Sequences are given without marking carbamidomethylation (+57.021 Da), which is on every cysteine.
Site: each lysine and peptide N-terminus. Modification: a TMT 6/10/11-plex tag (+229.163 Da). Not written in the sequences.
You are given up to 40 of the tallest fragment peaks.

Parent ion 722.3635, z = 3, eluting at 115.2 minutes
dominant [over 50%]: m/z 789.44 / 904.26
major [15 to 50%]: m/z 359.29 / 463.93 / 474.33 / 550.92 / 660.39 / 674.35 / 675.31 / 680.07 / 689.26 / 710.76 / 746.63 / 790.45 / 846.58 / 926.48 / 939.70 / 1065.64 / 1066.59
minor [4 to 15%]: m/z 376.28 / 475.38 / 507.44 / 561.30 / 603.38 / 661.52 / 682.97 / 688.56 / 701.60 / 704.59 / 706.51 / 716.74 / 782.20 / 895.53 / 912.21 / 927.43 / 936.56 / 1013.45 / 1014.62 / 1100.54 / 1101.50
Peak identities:
359.29: y3+
463.93: y8++
474.33: y4+
507.44: y9++
550.92: y10++
561.30: b3+
603.38: y5+
660.39: b4+
661.52: b4+ isotope
674.35: y6+
680.07: b10-H2O++ or y12-H2O++
689.26: y12++ or b10++
716.74: p-H2O+++
746.63: b11++
782.20: b12++
789.44: y7+
790.45: y7+ isotope
846.58: b13++
904.26: b14++
912.21: y16++
926.48: y8+
927.43: y8+ isotope
936.56: b6+
939.70: b15++
1013.45: y9+
1014.62: y9+ isotope
1065.64: b7+
1100.54: y10+
Candidates:
  IAFVEFESSHDAEDALR: very high
Modified residues: only the fixed ones
Elemental formula: C93[13C]4H146N23[15N]O32
Theoretical neutral mass: 2164.0640 Da
Error: +2.2 ppm
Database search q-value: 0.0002
From protein: Splicing factor (PAPYR_3681, A0ABQ8USE9)
Species: Paratrimastix pyriformis
Neutral mass: 2164.069 Da

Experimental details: This one is from Paratrimastix pyriformis. Sample conditions: material: cells; tmt channels: differential centrifugation subcellular fractions (LOPIT). Proteins were subjected to digestion with trypsin. Note that the data were acquired on Orbitrap Fusion with CID fragmentation. MS2 resolution: low (0.5 m/z tolerance).